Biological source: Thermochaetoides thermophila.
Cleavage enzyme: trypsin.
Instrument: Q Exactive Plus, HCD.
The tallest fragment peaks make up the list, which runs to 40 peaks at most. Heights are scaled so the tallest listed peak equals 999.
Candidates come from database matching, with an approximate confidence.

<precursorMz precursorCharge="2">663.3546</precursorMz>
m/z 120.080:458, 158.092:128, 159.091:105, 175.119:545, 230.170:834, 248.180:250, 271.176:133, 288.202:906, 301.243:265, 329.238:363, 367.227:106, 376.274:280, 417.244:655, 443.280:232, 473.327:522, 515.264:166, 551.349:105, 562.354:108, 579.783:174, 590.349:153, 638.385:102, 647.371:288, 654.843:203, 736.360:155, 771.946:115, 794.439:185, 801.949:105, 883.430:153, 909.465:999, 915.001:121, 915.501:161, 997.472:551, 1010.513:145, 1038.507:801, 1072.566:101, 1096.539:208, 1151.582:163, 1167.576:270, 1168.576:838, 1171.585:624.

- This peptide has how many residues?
  9 residues.

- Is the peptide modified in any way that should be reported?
  Yep: a TMT 6/10/11-plex tag on the N-terminus.

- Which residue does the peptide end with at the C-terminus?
  Residue: arginine (R).

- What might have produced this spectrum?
  (+229.16)-VNFGFDELR, probability 0.99

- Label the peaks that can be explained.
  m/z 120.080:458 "imm(F)", 158.092:128 "y1-NH3", 159.091:105 "n/a", 175.119:545 "y1", 230.170:834 "tag ion", 248.180:250 "n/a", 271.176:133 "y2-NH3", 288.202:906 "y2", 301.243:265 "a1", 329.238:363 "b1", 367.227:106 "n/a", 376.274:280 "n/a", 417.244:655 "y3", 443.280:232 "b2", 473.327:522 "n/a", 515.264:166 "n/a", 551.349:105 "n/a", 562.354:108 "a3", 579.783:174 "n/a", 590.349:153 "b3", 638.385:102 "n/a", 647.371:288 "b4", 654.843:203 "parent-NH3(2+)", 736.360:155 "y6", 771.946:115 "n/a", 794.439:185 "b5", 801.949:105 "n/a", 883.430:153 "y7", 909.465:999 "b6", 915.001:121 "n/a", 915.501:161 "n/a", 997.472:551 "y8", 1010.513:145 "a7", 1038.507:801 "b7", 1072.566:101 "n/a", 1096.539:208 "n/a", 1151.582:163 "b8", 1167.576:270 "n/a", 1168.576:838 "n/a", 1171.585:624 "n/a".